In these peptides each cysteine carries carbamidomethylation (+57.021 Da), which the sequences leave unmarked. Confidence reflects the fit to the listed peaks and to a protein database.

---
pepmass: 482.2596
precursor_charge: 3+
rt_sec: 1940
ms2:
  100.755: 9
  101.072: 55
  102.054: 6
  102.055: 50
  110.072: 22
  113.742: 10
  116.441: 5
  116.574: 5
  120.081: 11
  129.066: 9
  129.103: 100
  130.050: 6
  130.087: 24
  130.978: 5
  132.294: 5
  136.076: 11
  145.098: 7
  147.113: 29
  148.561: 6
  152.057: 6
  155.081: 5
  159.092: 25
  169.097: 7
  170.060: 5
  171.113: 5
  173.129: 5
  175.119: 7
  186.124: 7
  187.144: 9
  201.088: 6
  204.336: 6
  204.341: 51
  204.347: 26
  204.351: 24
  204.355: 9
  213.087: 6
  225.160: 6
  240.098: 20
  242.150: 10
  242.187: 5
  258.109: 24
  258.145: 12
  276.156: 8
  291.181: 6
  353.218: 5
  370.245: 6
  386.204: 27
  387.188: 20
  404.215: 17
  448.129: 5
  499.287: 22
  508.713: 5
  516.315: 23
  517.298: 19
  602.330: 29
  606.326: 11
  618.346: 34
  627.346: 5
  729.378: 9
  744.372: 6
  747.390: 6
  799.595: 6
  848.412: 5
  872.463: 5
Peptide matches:
  KLQEQAETLQEK | secure, 99%
Modified residues: none | Monoisotopic mass: 1443.7569 Da | Mass error: +0.0 ppm | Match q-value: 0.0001 | Stretches of unproven order: K1-L2
Peak annotations: Q immonium 101.072; E immonium 102.055; y1-18 129.103; y1-17 130.087; y1 147.113; b2-17 225.160; b2 242.187; y2-18 258.145; y2 276.156; b3-17 353.218; b3 370.245; y3-18 386.204; y3-17 387.188; y3 404.215; b4 499.287; y4 517.298; y5 618.346; b5 627.346; y6-18 729.378; y6 747.390

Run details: Proteolysis: trypsin. These spectra were measured on Q Exactive.